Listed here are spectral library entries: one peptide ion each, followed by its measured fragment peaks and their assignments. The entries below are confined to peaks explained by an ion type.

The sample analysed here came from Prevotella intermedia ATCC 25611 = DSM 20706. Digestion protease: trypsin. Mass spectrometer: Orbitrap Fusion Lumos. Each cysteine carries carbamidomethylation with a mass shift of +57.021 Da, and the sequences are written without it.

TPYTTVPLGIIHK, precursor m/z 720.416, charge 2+
mz=110.071, intensity=12.0, annotation=immonium H
mz=136.075, intensity=29.8, annotation=immonium Y
mz=171.113, intensity=23.7, annotation=a2
mz=199.108, intensity=22.9, annotation=b2
mz=233.128, intensity=13.1, annotation=internal PY-CO
mz=237.123, intensity=4.6, annotation=internal YT-CO
mz=251.150, intensity=7.5, annotation=internal IH
mz=261.124, intensity=11.0, annotation=internal PY
mz=265.118, intensity=4.6, annotation=internal YT
mz=266.161, intensity=13.6, annotation=y2-H2O
mz=284.172, intensity=33.6, annotation=y2
mz=344.160, intensity=16.1, annotation=b3-H2O
mz=362.171, intensity=26.2, annotation=b3
mz=381.250, intensity=13.8, annotation=internal PLGI
mz=397.256, intensity=17.6, annotation=y3
mz=445.208, intensity=16.6, annotation=b4-H2O
mz=463.219, intensity=15.5, annotation=b4
mz=494.333, intensity=9.7, annotation=internal PLGII
mz=546.256, intensity=14.7, annotation=b5-H2O
mz=562.287, intensity=4.3, annotation=internal PYTTV
mz=564.267, intensity=5.4, annotation=b5
mz=567.361, intensity=8.6, annotation=y5
mz=631.393, intensity=12.5, annotation=internal PLGIIH
mz=635.341, intensity=4.7, annotation=a6
mz=645.324, intensity=13.0, annotation=b6-H2O
mz=663.334, intensity=6.7, annotation=b6
mz=669.893, intensity=5.9, annotation=y12 2+
mz=777.498, intensity=100.0, annotation=y7
mz=876.565, intensity=17.9, annotation=y8
mz=977.614, intensity=22.1, annotation=y9
mz=1078.660, intensity=29.7, annotation=y10
mz=1241.722, intensity=17.2, annotation=y11
Estimated probability: 99%